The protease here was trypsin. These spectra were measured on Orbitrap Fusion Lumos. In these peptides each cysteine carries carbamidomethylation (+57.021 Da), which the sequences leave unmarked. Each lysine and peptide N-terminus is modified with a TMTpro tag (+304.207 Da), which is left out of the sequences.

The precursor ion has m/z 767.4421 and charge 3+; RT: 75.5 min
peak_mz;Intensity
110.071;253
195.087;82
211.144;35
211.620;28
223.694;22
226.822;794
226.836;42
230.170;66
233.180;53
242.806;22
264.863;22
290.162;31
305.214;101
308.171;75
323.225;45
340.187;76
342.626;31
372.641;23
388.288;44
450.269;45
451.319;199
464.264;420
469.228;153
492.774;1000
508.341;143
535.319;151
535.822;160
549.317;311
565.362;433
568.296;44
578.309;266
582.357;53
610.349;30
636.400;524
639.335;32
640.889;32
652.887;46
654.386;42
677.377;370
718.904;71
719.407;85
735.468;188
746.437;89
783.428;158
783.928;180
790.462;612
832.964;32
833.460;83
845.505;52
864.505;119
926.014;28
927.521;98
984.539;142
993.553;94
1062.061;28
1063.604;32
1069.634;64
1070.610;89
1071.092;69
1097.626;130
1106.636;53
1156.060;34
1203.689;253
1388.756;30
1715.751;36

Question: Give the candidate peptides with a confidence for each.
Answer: TGDVIHGLPLEEVAGGK [very strong]

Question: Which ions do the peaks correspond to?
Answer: 451.319 y1+ | 508.341 y2+ | 565.362 y3+ | 636.400 y4+ | 735.468 y5+ | 864.505 y6+ | 993.553 y7+ | 1106.636 y8+ | 1203.689 y9+ | 578.309 b3+ | 677.377 b4+ | 790.462 b5+ | 927.521 b6+ | 464.264 b6++ | 984.539 b7+ | 492.774 b7++ | 1097.626 b8+ | 549.317 b8++ | 654.386 b10++ | 718.904 b11++ | 783.428 b12++ | 832.964 b13++ | 1069.634 a8+ | 195.087 int HG | 211.144 int LP | 308.171 int IHG | 340.187 int PLE | 469.228 int PLEE | 568.296 int PLEEV | 639.335 int PLEEVA | 110.071 imm(H) | 305.214 cleaved tag | 719.407 b11++ iso1 | 783.928 b12++ iso1

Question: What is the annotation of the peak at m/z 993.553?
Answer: m/z 993.553 represents y7+, namely the last 7 residues (EEVAGGK), charge 1+.

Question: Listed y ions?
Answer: y1, y2, y3, y4, y5, y6, y7, y8 and y9.

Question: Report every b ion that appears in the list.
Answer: b3, b4, b5, b6, b7, b8, b10, b11, b12 and b13.